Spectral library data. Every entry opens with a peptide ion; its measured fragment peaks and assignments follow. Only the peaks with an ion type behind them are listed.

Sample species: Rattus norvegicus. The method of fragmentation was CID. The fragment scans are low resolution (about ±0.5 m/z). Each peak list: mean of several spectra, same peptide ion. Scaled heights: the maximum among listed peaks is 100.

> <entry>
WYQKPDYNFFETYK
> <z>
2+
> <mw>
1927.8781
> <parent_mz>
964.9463
292.10 <4> [y(2)-H2O],
310.17 <3> [y(2)],
322.13 <11> [a(2)],
333.10 <2> [b(2)-NH3],
350.13 <10> [b(2)],
411.20 <5> [y(3)],
461.17 <5> [b(3)-NH3],
478.17 <10> [b(3)],
522.20 <1> [y(4)-H2O],
540.23 <4> [y(4)],
589.23 <3> [b(4)-NH3],
606.27 <2> [b(4)],
687.30 <5> [y(5)],
818.33 <2> [b(6)],
834.37 <4> [y(6)],
948.37 <5> [y(7)],
981.40 <2> [b(7)],
1111.43 <12> [y(8)],
1226.43 <6> [y(9)],
1305.53 <8> [y(10)-H2O],
1323.50 <100> [y(10)],
1451.60 <18> [y(11)],
1562.63 <8> [y(12)-NH3],
1601.63 <2> [b(12)-H2O]
How sure: 99%

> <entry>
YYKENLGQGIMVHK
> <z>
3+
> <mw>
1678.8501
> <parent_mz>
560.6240
284.20 <13> [y(2)],
299.20 <32> [a(2)],
327.20 <11> [b(2)],
342.73 <9> [y(6)++],
383.30 <9> [y(3)],
406.77 <8> [y(7)++],
498.80 <11> [b(8)++],
514.37 <32> [y(4)],
527.33 <7> [b(9)++],
604.40 <8> [y(11)-H2O++],
613.40 <16> [y(11)++],
627.47 <13> [y(5)],
677.47 <100> [y(12)++],
684.47 <88> [y(6)],
698.40 <15> [b(5)],
759.00 <46> [y(13)++],
767.47 <23> [b(13)++],
795.53 <16> [y(7)-NH3],
811.53 <17> [b(6)],
868.57 <16> [b(7)],
869.60 <35> [y(8)],
1053.63 <11> [b(9)]
How sure: 99%

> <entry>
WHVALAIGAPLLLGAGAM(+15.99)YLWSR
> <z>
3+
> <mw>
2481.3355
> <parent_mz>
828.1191
175.13 <31> [y(1)],
262.17 <30> [y(2)],
324.13 <25> [b(2)],
448.23 <98> [y(3)],
622.37 <22> [b(12)++],
678.37 <35> [b(6) or b(13)++],
724.37 <50> [y(5)],
806.43 <20> [b(17)++],
919.53 <59> [b(9)],
999.47 <80> [y(8)],
1127.57 <100> [y(10)],
1240.60 <61> [y(11)]
How sure: 99%